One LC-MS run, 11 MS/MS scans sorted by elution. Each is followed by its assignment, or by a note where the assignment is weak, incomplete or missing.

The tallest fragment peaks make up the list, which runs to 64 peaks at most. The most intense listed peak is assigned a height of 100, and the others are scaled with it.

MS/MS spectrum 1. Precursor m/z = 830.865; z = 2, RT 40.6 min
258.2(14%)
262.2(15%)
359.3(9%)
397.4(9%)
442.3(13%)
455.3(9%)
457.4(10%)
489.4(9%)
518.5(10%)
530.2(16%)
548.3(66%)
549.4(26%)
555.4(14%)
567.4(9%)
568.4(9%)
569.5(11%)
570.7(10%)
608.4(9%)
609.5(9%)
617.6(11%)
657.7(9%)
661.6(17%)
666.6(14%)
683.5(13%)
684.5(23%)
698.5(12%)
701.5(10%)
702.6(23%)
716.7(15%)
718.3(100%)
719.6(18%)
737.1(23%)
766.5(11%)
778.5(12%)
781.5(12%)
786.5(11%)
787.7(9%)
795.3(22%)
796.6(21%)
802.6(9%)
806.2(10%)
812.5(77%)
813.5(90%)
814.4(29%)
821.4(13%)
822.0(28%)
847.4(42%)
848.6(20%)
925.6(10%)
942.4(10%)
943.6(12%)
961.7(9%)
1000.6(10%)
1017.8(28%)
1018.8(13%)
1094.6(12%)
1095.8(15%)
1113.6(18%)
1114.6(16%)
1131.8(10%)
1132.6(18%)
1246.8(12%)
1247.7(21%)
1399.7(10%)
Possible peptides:
#1 GGGGGQDN[Deamidated]GLEGLGNDSR (0.90)
#2 GGGGGQ[Deamidated]DNGLEGLGNDSR (0.10)
Same sequence; the site is what is uncertain.
Modifications: deamidation on N8 | Protein's organism: Homo sapiens
Ions assigned (first sequence):
ion	m/z
a_5	258.2
y_2	262.2
y_3-H2O	359.3
y_5	548.3
y_5 iso1	549.4
y_6	661.6
b_9 or y_7-NH3	701.5
y_7	718.3
y_17++	802.6
precursor-H2O++	822.0
y_8	847.4
b_11 or y_9-NH3	943.6
b_12 or y_10-NH3	1000.6
y_10	1017.8
y_10 iso1	1018.8
b_13	1113.6
b_13 iso1	1114.6
y_11	1132.6
y_12	1247.7
b_16	1399.7

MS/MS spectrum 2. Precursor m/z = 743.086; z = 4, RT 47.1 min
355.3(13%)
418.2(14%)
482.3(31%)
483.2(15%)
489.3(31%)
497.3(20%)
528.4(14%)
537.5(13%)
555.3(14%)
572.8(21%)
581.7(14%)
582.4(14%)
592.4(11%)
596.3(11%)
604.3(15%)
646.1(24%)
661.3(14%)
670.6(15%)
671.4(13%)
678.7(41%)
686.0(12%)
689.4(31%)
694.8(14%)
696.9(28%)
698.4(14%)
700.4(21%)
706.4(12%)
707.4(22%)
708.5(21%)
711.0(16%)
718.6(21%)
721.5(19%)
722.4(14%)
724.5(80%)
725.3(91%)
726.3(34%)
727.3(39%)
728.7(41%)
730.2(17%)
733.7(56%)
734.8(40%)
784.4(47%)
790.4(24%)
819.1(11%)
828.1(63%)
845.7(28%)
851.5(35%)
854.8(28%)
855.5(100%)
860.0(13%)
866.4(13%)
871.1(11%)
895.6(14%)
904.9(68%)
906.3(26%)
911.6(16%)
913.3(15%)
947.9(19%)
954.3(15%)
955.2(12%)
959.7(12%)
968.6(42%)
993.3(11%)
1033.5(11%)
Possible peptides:
#1 FPDREENAVHSTEPVVQEN[Deamidated]GDEAGEGR (0.40)
#2 FPDREENAVHSTEPVVQENGDEAGEGR with an M+1 precursor (0.20)
#3 FPDREEN[Deamidated]AVHSTEPVVQENGDEAGEGR (0.15)
#4 FPDR[Deamidated]EENAVHSTEPVVQENGDEAGEGR (0.15)
Protein's organism: Homo sapiens
Ions assigned (first sequence):
ion	m/z
y_4	418.2
y_5	489.3
b_18+++	689.4
y_7	733.7
y_8	790.4
b_22+++	828.1
b_23+++	851.5
b_16++	904.9
b_8 or b_17-H2O++	959.7
b_17++	968.6

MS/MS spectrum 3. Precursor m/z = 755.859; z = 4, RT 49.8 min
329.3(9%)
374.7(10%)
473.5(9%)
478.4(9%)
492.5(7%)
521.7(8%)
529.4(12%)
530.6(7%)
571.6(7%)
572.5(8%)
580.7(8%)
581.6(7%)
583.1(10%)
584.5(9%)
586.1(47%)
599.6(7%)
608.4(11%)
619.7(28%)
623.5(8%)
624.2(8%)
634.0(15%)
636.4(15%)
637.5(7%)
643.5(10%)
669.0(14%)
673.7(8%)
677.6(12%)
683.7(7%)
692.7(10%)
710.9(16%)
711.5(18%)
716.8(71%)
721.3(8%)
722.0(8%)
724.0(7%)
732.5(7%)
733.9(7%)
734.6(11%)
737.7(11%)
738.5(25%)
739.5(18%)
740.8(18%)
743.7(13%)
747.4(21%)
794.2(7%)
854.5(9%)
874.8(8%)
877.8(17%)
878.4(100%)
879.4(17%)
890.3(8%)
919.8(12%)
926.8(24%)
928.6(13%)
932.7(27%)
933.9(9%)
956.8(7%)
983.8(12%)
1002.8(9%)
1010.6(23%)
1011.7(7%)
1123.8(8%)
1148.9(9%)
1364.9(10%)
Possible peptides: unidentified

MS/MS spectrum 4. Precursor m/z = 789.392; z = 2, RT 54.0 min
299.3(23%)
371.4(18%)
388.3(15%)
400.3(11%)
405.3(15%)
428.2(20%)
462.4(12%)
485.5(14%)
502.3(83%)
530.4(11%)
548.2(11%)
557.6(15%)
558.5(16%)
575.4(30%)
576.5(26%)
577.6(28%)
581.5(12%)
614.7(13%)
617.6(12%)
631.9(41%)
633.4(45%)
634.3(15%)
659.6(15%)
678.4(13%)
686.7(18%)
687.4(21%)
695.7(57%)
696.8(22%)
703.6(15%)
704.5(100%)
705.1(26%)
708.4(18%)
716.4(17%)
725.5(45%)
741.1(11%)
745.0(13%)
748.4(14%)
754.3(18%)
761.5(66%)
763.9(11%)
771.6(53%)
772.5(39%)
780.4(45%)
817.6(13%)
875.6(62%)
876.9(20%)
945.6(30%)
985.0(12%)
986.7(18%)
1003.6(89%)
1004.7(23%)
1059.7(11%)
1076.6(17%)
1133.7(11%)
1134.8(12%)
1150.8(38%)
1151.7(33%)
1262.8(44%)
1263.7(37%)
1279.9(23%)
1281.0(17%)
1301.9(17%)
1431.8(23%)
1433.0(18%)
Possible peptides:
#1 AVQEFQNQMNQLK (0.99)
Modifications: none | Protein's organism: Homo sapiens
Ions assigned:
ion	m/z
b_3	299.3
y_3-NH3	371.4
y_3	388.3
a_4	400.3
b_4	428.2
y_4 or y_8++	502.3
b_5	575.4
y_5	633.4
y_5 iso1	634.3
b_6	703.6
y_11++	704.5
y_6	761.5
precursor-H2O++	780.4
b_7	817.6
y_7	875.6
b_8	945.6
y_8	1003.6
y_8 iso1	1004.7
b_9	1076.6
y_9	1150.8
y_9 iso1	1151.7
y_10	1279.9
y_10 iso1	1281.0
b_12	1431.8
b_12 iso1	1433.0

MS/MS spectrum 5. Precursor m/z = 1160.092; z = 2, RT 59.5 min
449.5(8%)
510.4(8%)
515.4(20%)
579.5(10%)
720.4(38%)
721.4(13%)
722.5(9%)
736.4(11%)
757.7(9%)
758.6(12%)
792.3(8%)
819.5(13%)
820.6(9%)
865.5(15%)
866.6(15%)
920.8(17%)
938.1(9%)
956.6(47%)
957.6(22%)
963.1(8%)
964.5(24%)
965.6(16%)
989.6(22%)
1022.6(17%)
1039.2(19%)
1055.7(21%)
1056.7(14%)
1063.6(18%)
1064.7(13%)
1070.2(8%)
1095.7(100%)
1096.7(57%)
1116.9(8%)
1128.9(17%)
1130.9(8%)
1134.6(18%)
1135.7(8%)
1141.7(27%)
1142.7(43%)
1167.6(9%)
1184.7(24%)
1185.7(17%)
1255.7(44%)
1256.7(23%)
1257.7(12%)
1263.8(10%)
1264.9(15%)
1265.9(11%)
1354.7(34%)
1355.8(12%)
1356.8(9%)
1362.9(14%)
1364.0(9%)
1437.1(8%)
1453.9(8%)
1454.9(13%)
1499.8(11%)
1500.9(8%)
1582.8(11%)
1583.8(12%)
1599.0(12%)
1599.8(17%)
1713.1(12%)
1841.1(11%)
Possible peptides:
#1 IEVHQEEVVAEVHVSTVEER with an M+1 precursor (0.99)
Modifications: none | Protein's organism: Homo sapiens
Ions assigned:
ion	m/z
a_5	579.5
y_6	720.4
y_6 iso1	721.4
b_6	736.4
y_14++	792.3
y_7	819.5
y_7 iso1	820.6
b_7	865.5
y_16++	920.8
y_8	956.6
y_8 iso1	957.6
b_8	964.5
b_8 iso1	965.6
y_9	1055.7
y_9 iso1	1056.7
b_9	1063.6
b_9 iso1	1064.7
b_10	1134.6
b_10 iso1	1135.7
y_10-NH3	1167.6
y_10	1184.7
y_10 iso1	1185.7
y_11	1255.7
y_11 iso1	1256.7
b_11	1263.8
y_12	1354.7
y_12 iso1	1355.8
y_13	1453.9
b_13	1499.8
b_13 iso1	1500.9
y_14	1582.8
y_14 iso1	1583.8
b_14	1599.0

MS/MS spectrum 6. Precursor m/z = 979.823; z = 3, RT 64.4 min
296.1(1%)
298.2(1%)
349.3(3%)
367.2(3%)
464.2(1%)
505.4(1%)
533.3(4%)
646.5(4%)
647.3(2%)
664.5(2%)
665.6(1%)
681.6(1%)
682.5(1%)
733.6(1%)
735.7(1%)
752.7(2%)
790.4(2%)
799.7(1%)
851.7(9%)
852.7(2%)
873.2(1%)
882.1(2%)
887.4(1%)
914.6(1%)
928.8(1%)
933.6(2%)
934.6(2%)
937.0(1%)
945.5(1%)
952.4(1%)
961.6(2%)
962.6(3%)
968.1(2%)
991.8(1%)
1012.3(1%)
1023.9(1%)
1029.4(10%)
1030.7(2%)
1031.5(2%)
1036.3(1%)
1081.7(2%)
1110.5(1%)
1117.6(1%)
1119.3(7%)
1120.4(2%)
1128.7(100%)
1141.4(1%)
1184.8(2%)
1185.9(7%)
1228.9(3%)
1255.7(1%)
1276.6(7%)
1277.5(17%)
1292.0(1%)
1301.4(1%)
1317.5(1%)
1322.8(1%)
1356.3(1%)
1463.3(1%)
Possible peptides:
#1 EPSAPSIPTPAYQ[Deamidated]SSPAGGHAPTPPTPAPR (0.75)
Ions assigned:
ion	m/z
b_4-H2O	367.2
y_17+++	533.3
y_23+++	752.7
y_26+++	851.7
y_9	933.6
y_21++	1029.4
b_11-NH3	1031.5
y_23++	1128.7
y_25++	1228.9
y_26++	1277.5

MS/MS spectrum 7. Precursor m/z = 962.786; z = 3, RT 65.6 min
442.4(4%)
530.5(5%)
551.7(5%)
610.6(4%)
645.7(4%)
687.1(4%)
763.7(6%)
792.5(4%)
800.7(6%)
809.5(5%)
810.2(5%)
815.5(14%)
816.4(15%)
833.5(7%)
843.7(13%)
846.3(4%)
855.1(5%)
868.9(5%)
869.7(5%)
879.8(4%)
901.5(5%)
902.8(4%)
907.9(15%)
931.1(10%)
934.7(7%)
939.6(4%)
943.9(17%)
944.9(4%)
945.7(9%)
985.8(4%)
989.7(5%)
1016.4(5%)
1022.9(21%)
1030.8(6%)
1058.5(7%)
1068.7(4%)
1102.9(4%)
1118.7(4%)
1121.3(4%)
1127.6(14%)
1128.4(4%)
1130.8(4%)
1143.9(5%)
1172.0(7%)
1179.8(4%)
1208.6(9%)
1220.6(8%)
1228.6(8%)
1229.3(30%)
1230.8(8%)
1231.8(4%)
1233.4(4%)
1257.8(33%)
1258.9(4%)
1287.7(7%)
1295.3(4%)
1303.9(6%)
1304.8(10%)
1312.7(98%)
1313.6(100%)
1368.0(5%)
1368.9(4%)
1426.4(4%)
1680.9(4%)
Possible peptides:
#1 VVGDREN[Deamidated]GSDNLPSSAGSGDKPLSDPAPF (0.35)
Ions assigned:
ion	m/z
y_17++	815.5
y_8	843.7
b_21++	1022.9
y_10-H2O	1068.7
b_11-NH3 or b_23++	1127.6
y_11	1143.9
b_25++	1228.6
y_12	1230.8
y_12 iso1	1231.8
b_12	1257.8
y_13	1287.7
b_27++	1312.7

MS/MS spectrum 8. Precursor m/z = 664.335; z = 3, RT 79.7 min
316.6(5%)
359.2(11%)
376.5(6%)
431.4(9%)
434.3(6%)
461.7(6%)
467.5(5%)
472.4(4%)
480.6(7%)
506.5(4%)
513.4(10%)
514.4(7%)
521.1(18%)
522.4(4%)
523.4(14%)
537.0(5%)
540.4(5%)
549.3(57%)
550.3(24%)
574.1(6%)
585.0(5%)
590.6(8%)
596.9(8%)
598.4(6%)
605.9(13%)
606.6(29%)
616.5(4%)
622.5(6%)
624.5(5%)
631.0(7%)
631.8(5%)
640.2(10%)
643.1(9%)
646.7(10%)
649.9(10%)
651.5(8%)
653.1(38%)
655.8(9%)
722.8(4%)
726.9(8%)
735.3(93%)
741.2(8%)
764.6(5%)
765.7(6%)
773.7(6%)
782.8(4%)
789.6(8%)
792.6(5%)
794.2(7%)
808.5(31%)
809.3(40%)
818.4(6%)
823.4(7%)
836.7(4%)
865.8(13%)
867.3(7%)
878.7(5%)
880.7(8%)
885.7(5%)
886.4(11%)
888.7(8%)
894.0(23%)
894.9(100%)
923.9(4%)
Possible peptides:
#1 GFGNFEEIGPLDSDLKPR (0.90)
Modifications: none | Protein's organism: Homo sapiens
Ions assigned:
ion	m/z
b_4-NH3	359.2
y_4	513.4
y_9++	521.1
b_5	523.4
y_10++	549.3
y_11++	605.9
y_13++	735.3
y_14++	808.5
y_15++	865.8
y_16++	894.0

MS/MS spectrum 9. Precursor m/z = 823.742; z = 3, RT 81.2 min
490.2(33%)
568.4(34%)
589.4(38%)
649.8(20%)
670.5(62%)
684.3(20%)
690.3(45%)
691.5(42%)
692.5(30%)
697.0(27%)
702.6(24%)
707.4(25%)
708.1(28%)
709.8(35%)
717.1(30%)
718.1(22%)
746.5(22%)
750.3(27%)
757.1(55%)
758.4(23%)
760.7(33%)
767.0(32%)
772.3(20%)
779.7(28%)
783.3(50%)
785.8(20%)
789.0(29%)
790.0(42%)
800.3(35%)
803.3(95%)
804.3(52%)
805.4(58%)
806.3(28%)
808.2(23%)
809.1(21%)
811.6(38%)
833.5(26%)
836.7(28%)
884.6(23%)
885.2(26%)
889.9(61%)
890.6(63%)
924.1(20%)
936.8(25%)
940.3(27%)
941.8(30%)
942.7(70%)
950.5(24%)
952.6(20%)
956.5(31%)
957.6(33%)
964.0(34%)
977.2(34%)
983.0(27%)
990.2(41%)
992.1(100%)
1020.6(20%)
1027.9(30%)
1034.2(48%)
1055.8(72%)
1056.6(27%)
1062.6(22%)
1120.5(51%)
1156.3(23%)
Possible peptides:
#1 GTAEGAVDAMLLHGQDVITVSNGGR with an M+1 precursor (0.45)
#2 GTAEGAVDAMLLHGQ[Deamidated]DVITVSNGGR (0.20)
#3 GTAEGAVDAMLLHGQDVITVSN[Deamidated]GGR (0.10)
Ions assigned (first sequence):
ion	m/z
y_5	490.2
y_6	589.4
y_13++	670.5
y_7	690.3
b_9	772.3
y_15++	783.3
y_8	803.3
y_8 iso1	804.3
b_17++	833.5
y_17++	884.6
b_18++	889.9
b_19++	940.3
b_20++	990.2
y_21++	1055.8
y_22++	1120.5

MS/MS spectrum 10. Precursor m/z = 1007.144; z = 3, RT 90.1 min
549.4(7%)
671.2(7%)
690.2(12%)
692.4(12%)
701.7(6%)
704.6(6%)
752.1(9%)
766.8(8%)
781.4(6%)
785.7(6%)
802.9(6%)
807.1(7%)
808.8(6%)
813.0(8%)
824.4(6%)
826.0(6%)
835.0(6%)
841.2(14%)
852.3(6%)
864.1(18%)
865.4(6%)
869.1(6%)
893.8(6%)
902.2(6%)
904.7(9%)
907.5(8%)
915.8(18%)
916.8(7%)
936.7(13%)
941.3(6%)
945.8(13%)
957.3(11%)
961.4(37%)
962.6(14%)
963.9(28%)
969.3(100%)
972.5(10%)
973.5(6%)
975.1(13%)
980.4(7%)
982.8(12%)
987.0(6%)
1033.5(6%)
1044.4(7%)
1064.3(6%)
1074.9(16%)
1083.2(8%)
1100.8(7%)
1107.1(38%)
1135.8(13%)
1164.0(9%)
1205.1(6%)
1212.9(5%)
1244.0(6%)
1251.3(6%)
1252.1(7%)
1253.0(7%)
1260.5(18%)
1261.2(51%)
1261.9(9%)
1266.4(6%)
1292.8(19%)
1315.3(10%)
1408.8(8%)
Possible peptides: unknown

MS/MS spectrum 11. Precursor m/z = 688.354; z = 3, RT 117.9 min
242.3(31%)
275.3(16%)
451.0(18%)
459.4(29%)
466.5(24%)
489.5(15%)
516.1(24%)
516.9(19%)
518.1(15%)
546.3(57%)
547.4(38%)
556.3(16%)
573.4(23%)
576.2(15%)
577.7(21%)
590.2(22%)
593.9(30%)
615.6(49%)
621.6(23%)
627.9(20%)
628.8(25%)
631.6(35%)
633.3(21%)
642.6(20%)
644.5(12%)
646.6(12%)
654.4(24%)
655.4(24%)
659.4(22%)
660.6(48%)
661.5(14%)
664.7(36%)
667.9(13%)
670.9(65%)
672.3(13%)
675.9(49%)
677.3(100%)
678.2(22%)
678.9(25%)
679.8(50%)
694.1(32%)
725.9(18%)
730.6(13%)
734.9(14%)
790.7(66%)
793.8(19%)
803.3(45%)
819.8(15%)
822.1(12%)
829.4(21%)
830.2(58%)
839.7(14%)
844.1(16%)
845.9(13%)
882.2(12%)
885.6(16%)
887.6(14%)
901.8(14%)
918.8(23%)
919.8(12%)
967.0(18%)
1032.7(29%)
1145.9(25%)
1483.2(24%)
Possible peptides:
#1 N[Deamidated]GQVELNEFLQLMSAIQK (0.85)
#2 NGQ[Deamidated]VELNEFLQLMSAIQK (0.10)
#3 NGQVELN[Deamidated]EFLQLMSAIQK (0.05)
Same sequence; the site is what is uncertain.
Modifications: deamidation on N1 | Protein's organism: Homo sapiens
Ions assigned (first sequence):
ion	m/z
y_2	275.3
y_4	459.4
y_5	546.3
b_10++	573.4
y_10++	590.2
b_6	642.6
y_11++	654.4
y_6-H2O	659.4
y_6	677.3
y_6 iso1	678.2
b_12++	694.1
y_7	790.7
b_14++	803.3
y_15++	882.2
b_8	885.6
y_8	918.8
y_8 iso1	919.8
b_9	1032.7

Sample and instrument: The sample derives from Homo sapiens. The protein sample was treated with trypsin for digestion. The instrument in this experiment was LTQ Orbitrap Elite; ions were fragmented by CID. MS2 resolution: low (0.5 m/z tolerance).